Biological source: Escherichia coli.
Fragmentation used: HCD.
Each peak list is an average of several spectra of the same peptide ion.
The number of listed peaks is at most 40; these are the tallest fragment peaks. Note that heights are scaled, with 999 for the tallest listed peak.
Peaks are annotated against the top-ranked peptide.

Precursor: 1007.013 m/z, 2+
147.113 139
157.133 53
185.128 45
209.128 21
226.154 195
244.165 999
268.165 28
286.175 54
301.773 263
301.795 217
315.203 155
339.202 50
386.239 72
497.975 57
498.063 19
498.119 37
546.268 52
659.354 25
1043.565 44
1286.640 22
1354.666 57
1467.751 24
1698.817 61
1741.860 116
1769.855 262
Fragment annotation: y1 at 147.113, a2 at 157.133, b2 at 185.128, y2-H2O at 226.154, y2 at 244.165, b3-H2O at 268.165, b3 at 286.175, y3 at 315.203, b4-H2O at 339.202, y4 at 386.239, y5 at 546.268, y6 at 659.354, y9 at 1043.565, y12 at 1286.640, b13 at 1354.666, b14 at 1467.751, b16 at 1698.817, a17 at 1741.860, b17 at 1769.855
Possible peptides:
1) ALTAQQNGADRVELC[Carbamidomethyl]AAPK: very strong
Modifications: carbamidomethylation on C15
Cleavages seen: 10 of 18
Source protein: PF03932 family protein CutC (cutC, P67826)
Taxon: Escherichia coli
Order not fixed by the main ion series: A1-L2, A4-N7, G8-D10, R11-E13